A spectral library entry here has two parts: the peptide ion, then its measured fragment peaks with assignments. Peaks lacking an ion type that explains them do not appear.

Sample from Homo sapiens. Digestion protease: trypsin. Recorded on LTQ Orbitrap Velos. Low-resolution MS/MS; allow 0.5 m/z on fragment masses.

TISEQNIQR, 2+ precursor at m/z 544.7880
(175.0 3) [y1] (187.1 17) [a2] (215.0 15) [b2] (302.1 2) [b3]
(303.1 9) [y2] (413.1 2) [b4-H2O] (416.2 3) [y3] (431.2 2) [b4]
(437.7 27) [y7²⁺] (530.3 9) [y4] (535.7 35) [p-H2O²⁺] (559.2 3) [b5]
(656.2 1) [b6-NH3] (658.3 10) [y5] (673.3 1) [b6] (768.3 3) [b7-H2O]
(786.4 5) [b7] (787.4 7) [y6] (856.4 2) [y7-H2O] (857.4 3) [y7-NH3]
(874.4 100) [y7] (896.4 2) [b8-H2O] (914.4 6) [b8]
Estimated confidence: 99%

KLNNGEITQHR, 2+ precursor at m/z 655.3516
(312.1 6) [y2] (440.2 5) [y3] (453.2 3) [b4-NH3] (470.2 4) [b4]
(510.3 2) [b5-NH3] (524.2 2) [y4-NH3] (534.7 18) [y9²⁺] (541.3 20) [y4]
(542.2 9) [y4 13C] (591.3 39) [y10²⁺] (636.3 3) [y5-H2O] (637.3 11) [y5-NH3]
(638.3 22) [b6-H2O] (646.8 100) [p-H2O²⁺] (752.4 2) [b7-NH3] (769.4 7) [b7]
(770.4 2) [b7 13C] (783.4 3) [y6] (784.5 2) [y6 13C] (840.4 12) [y7]
(841.4 6) [y7 13C] (870.4 3) [b8] (954.4 6) [y8] (955.5 4) [y8 13C]
(998.5 5) [b9] (999.5 2) [b9 13C] (1068.5 9) [y9] (1069.4 7) [y9 13C]
(1118.5 2) [b10-NH3] (1135.6 11) [b10] (1136.5 7) [b10 13C] (1181.6 5) [y10]
(1182.5 2) [y10 13C]
Estimated confidence: 99%

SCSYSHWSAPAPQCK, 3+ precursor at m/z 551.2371
(190.9 4) [b2] (322.1 58) [y6²⁺] (475.2 13) [y4] (496.1 56) [b9-H2O²⁺]
(505.1 67) [b9²⁺] (528.1 4) [b5] (606.2 8) [y11²⁺] (643.3 100) [y6]
(687.7 12) [y12²⁺] (714.3 9) [y7] (715.4 2) [y7 13C] (731.2 74) [y13²⁺]
(801.3 2) [y8] (938.3 4) [b8] (1009.3 27) [b9]
Estimated confidence: 99%